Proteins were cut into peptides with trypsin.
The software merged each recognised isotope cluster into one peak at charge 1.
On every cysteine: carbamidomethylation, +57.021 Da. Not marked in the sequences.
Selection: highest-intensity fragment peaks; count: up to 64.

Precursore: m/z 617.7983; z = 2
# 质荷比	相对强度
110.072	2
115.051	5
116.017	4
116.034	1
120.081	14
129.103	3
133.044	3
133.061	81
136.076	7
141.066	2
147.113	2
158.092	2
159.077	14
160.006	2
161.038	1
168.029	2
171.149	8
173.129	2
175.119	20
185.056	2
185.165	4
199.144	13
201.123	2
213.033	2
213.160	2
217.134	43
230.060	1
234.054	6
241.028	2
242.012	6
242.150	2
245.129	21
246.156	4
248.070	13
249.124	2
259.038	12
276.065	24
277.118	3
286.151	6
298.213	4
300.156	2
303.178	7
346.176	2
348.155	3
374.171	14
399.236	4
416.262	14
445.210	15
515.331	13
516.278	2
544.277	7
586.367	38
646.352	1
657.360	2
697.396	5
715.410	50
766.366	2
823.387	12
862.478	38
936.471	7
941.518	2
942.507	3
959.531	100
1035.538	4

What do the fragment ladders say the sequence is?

Precursor at m/z 617.7983 and 2+, hence neutral mass 1233.582 Da.

y ladder (C-terminus first), start = water + proton (19.018):
y1 175.119: +156.101 = R
y2 303.178: +128.059 = Q
y3 416.262: +113.084 = L/I
y4 515.331: +99.069 = V
y5 586.367: +71.036 = A
y6 715.410: +129.043 = E
y7 862.478: +147.068 = F
y8 959.531: +97.053 = P
Remaining mass between the last y ion and MH+: 275.06 = a gap, perhaps C(+57.02) + D

Putting the steps together: (275.06 Da)PFEAVLQR. This is not a full sequence. L stands for leucine or isoleucine, which have the same mass.

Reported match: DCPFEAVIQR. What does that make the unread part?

- DC(cam): calculated 275.058, observed 275.06
Its calculated mass is 1233.581 Da, and the precursor gives 1233.582.

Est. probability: 0.99
Fragment annotation: 120.081 F immonium | 133.044 C(cam) immonium | 158.092 y1-NH3 | 175.119 y1 | 185.165 internal VI-CO | 213.160 internal VI | 217.134 internal PF-CO | 242.150 internal IQ | 245.129 internal PF | 248.070 a2 | 249.124 internal FE-CO | 276.065 b2 | 277.118 internal FE | 286.151 y2-NH3 | 300.156 internal EAV | 303.178 y2 | 348.155 internal FEA | 374.171 internal PFE | 399.236 y3-NH3 | 416.262 y3 | 445.210 internal PFEA | 515.331 y4 | 544.277 internal PFEAV | 586.367 y5 | 657.360 internal PFEAVI | 697.396 y6-H2O | 715.410 y6 | 862.478 y7 | 941.518 y8-H2O | 942.507 y8-NH3 | 959.531 y8